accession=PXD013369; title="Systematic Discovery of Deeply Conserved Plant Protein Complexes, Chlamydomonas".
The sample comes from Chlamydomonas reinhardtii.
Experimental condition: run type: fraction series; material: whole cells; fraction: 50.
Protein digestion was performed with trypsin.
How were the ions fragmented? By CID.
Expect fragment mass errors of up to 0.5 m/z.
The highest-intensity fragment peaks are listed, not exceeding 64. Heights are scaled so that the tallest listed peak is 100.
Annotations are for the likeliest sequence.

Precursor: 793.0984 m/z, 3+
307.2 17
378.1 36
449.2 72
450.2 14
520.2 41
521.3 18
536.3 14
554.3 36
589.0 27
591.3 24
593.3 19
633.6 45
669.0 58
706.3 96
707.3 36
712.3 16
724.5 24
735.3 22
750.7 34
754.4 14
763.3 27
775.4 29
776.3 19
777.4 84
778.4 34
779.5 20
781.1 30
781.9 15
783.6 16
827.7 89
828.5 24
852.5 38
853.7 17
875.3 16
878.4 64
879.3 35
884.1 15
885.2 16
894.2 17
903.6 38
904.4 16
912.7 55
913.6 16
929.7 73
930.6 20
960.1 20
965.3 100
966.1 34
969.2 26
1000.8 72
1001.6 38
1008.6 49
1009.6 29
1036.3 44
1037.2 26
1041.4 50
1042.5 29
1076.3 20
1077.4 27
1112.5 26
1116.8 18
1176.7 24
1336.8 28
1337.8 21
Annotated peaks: {"307.2": "y2 +C[Carbamidomethyl]K", "378.1": "y3 +A", "449.2": "y4 +A", "520.2": "y5 +A", "591.3": "y6 +A", "706.3": "y7 +D", "777.4": "y8 +A", "878.4": "y9 +T", "1041.4": "y10 +Y", "1112.5": "y11 +A", "735.3": "y15 2+", "763.3": "y16 2+ +G", "884.1": "y18 2+ +LQ", "912.7": "y19 2+ +G", "969.2": "y20 2+ +L", "1076.3": "y22 2+ +TL", "554.3": "b5", "724.5": "b7 +GL", "852.5": "b8 +Q", "1008.6": "b10 +GV", "633.6": "b13 2+ +SVA", "1336.8": "b14 +A", "669.0": "b14 2+", "750.7": "b15 2+ +Y", "894.2": "b18 2+ +TAD", "929.7": "b19 2+ +A", "965.3": "b20 2+ +A", "1000.8": "b21 2+ +A", "1036.3": "b22 2+ +A", "754.4": "y16-H2O 2+", "960.1": "y20-H2O 2+", "536.3": "b5-H2O", "593.3": "b6-H2O", "1176.7": "b12-H2O", "589.0": "b12-H2O 2+", "827.7": "y17 2+ or b17-H2O 2+", "450.2": "y4 M+1", "521.3": "y5 M+1", "707.3": "y7 M+1", "778.4": "y8 M+1", "853.7": "b8 M+1", "879.3": "y9 M+1", "1009.6": "b10 M+1", "1042.5": "y10 M+1", "1337.8": "b14 M+1"}
ID: LLTLLGLQGVSVAAYTADAAAAC[Carbamidomethyl]K (very high, 99%)
Modifications: carbamidomethylation on C23; Formula: C105H177N27O33S; Precursor error: +0.5 ppm; Share of listed intensity explained: 80%; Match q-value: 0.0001; Protein: Fe-assimilating protein 1 (h43, Q9LD42); Observed mass: 2376.273 Da